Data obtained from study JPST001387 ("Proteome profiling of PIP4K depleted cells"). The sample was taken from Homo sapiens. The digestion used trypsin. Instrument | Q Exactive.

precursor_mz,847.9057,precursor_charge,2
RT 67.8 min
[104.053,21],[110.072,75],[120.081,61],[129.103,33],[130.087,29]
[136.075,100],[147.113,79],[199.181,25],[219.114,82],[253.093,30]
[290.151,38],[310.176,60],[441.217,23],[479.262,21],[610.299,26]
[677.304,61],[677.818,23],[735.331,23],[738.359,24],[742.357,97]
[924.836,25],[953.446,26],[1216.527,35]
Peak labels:
136.08  Y immonium
742.36  y6+
147.11  y1+
110.07  H immonium
120.08  F immonium
677.30  y11++
310.18  y2+
129.10  y1-H2O+
253.09  internal-DH
130.09  y1-NH3+
610.30  b5+
953.45  b8+
199.18  a2+
738.36  b6+
441.22  y3+
479.26  b4+
104.05  M immonium
Best candidate: LLDHMQNTPGFMYK
Assignment confidence: 99%
Molecular formula: C76H115N19O21S2; Cleavages seen: 8 of 13; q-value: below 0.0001; Source protein: ATP-dependent RNA helicase DDX18 (DDX18, Q9NVP1); Protein's organism: Homo sapiens; Observed mass: 1693.797 Da; Stretches of unproven order: L1-D3, N7-T8, P9-F11